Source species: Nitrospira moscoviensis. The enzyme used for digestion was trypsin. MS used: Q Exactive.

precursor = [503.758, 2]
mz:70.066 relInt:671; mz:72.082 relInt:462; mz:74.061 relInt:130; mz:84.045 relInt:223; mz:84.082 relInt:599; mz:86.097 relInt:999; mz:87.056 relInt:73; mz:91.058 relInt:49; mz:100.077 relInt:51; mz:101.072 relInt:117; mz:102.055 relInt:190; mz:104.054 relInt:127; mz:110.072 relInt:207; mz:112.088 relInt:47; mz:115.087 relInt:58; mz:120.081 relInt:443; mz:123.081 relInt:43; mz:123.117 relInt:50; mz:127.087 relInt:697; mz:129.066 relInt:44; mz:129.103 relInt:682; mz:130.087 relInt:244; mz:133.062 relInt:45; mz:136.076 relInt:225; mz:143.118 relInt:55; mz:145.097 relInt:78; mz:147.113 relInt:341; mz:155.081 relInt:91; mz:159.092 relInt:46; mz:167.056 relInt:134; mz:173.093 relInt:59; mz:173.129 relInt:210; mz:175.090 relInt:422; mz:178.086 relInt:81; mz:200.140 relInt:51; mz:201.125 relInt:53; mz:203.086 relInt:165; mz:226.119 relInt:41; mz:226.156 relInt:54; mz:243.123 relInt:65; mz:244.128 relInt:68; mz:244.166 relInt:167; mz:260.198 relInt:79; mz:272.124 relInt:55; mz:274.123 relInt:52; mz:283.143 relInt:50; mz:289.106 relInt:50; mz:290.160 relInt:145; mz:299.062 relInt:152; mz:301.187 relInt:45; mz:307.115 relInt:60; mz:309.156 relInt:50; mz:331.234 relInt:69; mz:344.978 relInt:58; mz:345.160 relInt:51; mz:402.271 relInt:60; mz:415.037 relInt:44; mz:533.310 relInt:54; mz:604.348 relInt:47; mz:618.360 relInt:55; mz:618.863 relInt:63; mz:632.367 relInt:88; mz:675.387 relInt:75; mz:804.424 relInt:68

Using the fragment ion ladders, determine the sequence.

A precursor at m/z 503.758 with charge 2+ means a neutral mass of 1005.501 Da.

Stepping through the y ions from the C-terminus, beginning from water plus a proton (19.018):
y1 147.113: +128.095 = K
y2 260.198: +113.085 = L/I
y3 331.234: +71.036 = A
y4 402.271: +71.037 = A
y5 533.310: +131.039 = M
y6 604.348: +71.038 = A
y7 675.387: +71.039 = A
y8 804.424: +129.037 = E
MH+ minus the last y ion: 202.08 = a gap that fits A + M, or C + V, or T + T (order open)

From these steps alone: [gap 202.08]EAAMAALK. Leu and Ile weigh the same, so both are written L.

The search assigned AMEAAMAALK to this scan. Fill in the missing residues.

202.08 = AM (calculated 202.078)
The whole peptide comes to 1005.499 Da, against 1005.501 measured.

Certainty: almost certain, 99%
Annotated peaks:
147.113: y(1)
260.198: y(2)
331.234: y(3)
402.271: y(4)
533.310: y(5)
604.348: y(6)
675.387: y(7)
804.424: y(8)
203.086: b(2)
129.103: y(1)-H2O
130.087: y(1)-NH3
175.090: a(2)
272.124: EAA internal
274.123: AAM internal
345.160: AAMA internal
84.045: immonium E-H2O
84.082: immonium K-NH3
86.097: immonium L/I
102.055: immonium E
104.054: immonium M